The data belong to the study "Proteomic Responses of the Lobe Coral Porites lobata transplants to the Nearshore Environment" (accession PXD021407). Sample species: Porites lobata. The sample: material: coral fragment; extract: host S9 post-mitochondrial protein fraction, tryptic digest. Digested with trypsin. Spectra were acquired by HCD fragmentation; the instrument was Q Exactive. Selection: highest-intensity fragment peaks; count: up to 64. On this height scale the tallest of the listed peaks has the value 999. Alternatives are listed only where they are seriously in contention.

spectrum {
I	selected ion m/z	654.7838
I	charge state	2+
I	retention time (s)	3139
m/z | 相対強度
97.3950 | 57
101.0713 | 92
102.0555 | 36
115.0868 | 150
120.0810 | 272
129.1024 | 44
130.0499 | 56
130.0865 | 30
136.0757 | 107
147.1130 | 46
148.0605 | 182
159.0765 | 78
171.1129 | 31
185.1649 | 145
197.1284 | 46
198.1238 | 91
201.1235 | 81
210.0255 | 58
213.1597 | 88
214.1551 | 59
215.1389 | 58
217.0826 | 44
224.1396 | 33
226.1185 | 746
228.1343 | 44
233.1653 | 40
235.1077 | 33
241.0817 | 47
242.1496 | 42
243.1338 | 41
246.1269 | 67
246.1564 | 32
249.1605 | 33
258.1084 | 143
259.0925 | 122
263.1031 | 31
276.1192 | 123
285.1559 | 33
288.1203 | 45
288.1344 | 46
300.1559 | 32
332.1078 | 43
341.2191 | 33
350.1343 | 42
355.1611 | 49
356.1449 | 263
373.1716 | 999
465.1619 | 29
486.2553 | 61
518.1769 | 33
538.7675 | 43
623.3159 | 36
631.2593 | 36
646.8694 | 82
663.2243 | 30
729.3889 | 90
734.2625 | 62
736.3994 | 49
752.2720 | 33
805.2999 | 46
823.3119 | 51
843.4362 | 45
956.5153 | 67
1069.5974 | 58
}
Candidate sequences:
- ASFDDTDALPQE (0.99)
Calculated monoisotopic mass: 1307.5517 Da
Precursor error: +1.0 ppm
Matched intensity: 66%
Backbone bonds with an ion: 6 of 11
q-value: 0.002
Protein's organism: Porites lobata
Observed mass: 1307.553 Da
Explained peaks: 101.07 Imm-Q; 102.06 Imm-E; 120.08 Imm-F; 130.05 y1-H2O; 148.06 y1; 159.08 b2; 198.12 int(PQ-CO); 217.08 int(DT); 226.12 int(PQ); 235.11 int(SF); 258.11 y2-H2O; 259.09 y2-NH3; 263.10 int(FD); 276.12 y2; 288.12 int(TDA); 288.13 b3-H2O; 300.16 int(DAL); 332.11 int(DDT); 350.13 int(SFD); 355.16 y3-H2O; 356.14 y3-NH3; 373.17 y3; 465.16 int(SFDD); 486.26 y4; 734.26 b7-H2O; 752.27 b7; 805.30 b8-H2O; 823.31 b8